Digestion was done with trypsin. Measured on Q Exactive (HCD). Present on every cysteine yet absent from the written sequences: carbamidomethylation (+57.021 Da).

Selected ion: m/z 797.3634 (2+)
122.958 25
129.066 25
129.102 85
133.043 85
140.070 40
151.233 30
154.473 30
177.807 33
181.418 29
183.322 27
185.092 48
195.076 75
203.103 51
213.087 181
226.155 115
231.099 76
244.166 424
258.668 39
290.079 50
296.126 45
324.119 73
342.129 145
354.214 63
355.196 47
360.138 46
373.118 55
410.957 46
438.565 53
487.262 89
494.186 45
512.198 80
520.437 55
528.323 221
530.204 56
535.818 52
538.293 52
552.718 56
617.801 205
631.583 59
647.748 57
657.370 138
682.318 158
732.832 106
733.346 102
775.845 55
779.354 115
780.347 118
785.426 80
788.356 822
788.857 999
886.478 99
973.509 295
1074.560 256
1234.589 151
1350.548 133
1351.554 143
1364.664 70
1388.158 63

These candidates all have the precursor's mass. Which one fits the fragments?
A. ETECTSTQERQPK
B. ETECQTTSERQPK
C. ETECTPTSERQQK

The peptide is ETECTSTQERQPK (A).

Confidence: secure
Peak assignments: 788.857 [precursor-NH3²⁺], 788.356 [precursor-H2O²⁺], 244.166 [y2], 973.509 [y8], 1074.560 [y9], 528.323 [y4], 617.801 [y10²⁺], 213.087 [b2-H2O], 682.318 [y11²⁺], 1234.589 [y10], 342.129 [b3-H2O], 1351.554 [b11 isotope], 657.370 [y5], 1350.548 [b11], 226.155 [y2-H2O], 732.832 [y12²⁺], 886.478 [y7], 487.262 [y8²⁺], 133.043 [immonium C(cam)], 129.102 [y1-H2O], 785.426 [y6], 231.099 [b2], 354.214 [y3-H2O], 203.103 [a2], 290.079 [internal EC], 355.196 [y3-NH3], 360.138 [b3]